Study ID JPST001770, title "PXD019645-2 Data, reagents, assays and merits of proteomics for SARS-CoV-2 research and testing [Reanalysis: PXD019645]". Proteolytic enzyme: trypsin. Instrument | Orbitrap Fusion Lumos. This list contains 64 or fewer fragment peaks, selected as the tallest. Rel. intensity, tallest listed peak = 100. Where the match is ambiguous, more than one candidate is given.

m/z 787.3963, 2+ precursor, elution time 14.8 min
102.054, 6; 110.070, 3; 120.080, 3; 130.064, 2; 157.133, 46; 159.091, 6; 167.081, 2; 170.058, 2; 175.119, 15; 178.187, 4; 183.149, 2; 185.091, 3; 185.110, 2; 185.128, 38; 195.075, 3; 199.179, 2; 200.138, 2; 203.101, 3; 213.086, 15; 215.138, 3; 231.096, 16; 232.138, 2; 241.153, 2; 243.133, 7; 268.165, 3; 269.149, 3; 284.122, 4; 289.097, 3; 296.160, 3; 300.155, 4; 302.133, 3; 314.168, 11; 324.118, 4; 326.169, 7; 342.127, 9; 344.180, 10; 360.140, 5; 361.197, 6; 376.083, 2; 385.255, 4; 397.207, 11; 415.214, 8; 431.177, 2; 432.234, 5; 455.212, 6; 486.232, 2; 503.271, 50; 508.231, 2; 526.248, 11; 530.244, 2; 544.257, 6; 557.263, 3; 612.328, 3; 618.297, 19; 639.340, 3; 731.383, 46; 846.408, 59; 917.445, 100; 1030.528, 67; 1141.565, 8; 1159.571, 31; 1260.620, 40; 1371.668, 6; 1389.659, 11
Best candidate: ALETELADLDAAWR
Confidence: 99%
Mods: none
Molecular formula: C69H108N18O24
Monoisotopic mass: 1572.7784 Da
Error: -0.2 ppm
Intensity explained: 88%
Bond coverage: 12 of 13
Neutral mass: 1572.778 Da
Order not fixed by the main ion series: A1-L2
Peaks accounted for: imm(E) (102.05); a2 (157.13); imm(W) (159.09); y1 (175.12); b2 (185.13); internal-ET-CO (203.10); internal-ET-H2O (213.09); internal-LE-CO (215.14); internal-ET (231.10); internal-LE (243.13); b3-H2O (296.16); internal-LAD (300.16); b3 (314.17); internal-LET-H2O (326.17); internal-ETE-H2O (342.13); internal-LET (344.18); internal-ETE (360.14); y2 (361.20); b4-H2O (397.21); b4 (415.21); y3 (432.23); y4 (503.27); b5-H2O (526.25); b5 (544.26); y5 (618.30); y6 (731.38); y7 (846.41); y8 (917.45); y9 (1030.53); y10-H2O (1141.57); y10 (1159.57); y11 (1260.62); y12 (1389.66)